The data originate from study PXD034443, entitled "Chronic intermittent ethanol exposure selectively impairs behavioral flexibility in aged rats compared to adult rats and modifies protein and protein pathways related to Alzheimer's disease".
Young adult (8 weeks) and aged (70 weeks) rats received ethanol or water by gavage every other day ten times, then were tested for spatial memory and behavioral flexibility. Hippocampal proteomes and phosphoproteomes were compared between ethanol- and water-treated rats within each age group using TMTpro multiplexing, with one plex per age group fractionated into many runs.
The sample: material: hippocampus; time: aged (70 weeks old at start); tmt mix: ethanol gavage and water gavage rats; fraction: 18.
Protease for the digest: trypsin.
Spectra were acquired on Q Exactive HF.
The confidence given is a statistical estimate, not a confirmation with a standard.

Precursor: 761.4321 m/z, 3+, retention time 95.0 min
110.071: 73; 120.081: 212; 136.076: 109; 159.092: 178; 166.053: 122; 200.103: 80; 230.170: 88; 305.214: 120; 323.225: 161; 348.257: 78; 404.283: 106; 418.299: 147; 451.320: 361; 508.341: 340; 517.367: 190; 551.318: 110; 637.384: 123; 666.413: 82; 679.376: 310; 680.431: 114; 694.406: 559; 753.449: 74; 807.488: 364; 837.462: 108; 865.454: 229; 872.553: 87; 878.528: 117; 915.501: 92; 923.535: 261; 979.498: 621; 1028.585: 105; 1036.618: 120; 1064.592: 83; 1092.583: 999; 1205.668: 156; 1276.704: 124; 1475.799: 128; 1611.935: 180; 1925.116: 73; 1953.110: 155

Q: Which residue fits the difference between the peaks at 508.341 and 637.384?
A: The interval measures 129.043 and matches glutamate (E), residue mass 129.043.

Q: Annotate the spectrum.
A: 159.092 [imm. W], 200.103 [internal AQ], 305.214 [cleaved tag], 404.283 [b1], 451.320 [y1], 508.341 [y2], 551.318 [b2], 637.384 [y3], 679.376 [b3], 694.406 [y4], 807.488 [y5], 837.462 [a4], 865.454 [b4], 878.528 [y6], 915.501 [b5-CH4SO], 979.498 [b5], 1028.585 [b6-CH4SO], 1064.592 [a6], 1092.583 [b6], 1205.668 [b7], 1276.704 [b8], 1475.799 [b10]

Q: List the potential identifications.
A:
1) (tmtpro)-VM(ox)QWNILAQALGEGK(tmtpro) | 0.99

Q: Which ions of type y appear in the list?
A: y1, y2, y3, y4, y5 and y6.

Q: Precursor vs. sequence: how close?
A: A theoretical m/z of 761.4323 puts the error at -0.2 ppm.

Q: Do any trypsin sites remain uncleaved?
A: Zero missed sites.